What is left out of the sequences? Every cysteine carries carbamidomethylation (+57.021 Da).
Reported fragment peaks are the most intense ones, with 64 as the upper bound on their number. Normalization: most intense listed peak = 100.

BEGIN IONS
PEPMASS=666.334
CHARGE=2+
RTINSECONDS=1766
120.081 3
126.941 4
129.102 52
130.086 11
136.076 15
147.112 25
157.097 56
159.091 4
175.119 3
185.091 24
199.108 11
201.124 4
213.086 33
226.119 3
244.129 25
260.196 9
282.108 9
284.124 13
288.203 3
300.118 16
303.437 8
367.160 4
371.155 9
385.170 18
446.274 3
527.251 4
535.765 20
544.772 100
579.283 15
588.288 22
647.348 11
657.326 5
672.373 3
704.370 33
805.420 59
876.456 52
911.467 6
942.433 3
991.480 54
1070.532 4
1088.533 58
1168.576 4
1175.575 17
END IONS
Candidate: GVSPDATGNSWIK (confidence 99%)
Mods: none | Share of listed intensity explained: 91% | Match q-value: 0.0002 | Stretches of unproven order: G1-V2, N9-S10
Marked peaks: 129.102 a2; 130.086 y1-NH3; 147.112 y1; 157.097 b2; 159.091 imm(W); 185.091 int. SP; 213.086 int. PD; 226.119 b3-H2O; 244.129 b3; 260.196 y2; 282.108 int. SPD-H2O; 284.124 int. PDA; 300.118 int. SPD; 371.155 int. SPDA; 385.170 int. PDAT; 446.274 y3; 527.251 b6; 535.765 y10-H2O 2+; 544.772 y10 2+; 579.283 y11-H2O 2+; 588.288 y11 2+; 647.348 y5; 657.326 precursor-H2O 2+; 704.370 y6; 805.420 y7; 876.456 y8; 991.480 y9; 1070.532 y10-H2O; 1088.533 y10; 1175.575 y11

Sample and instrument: Proteins were subjected to digestion with trypsin. The fragments were produced by HCD.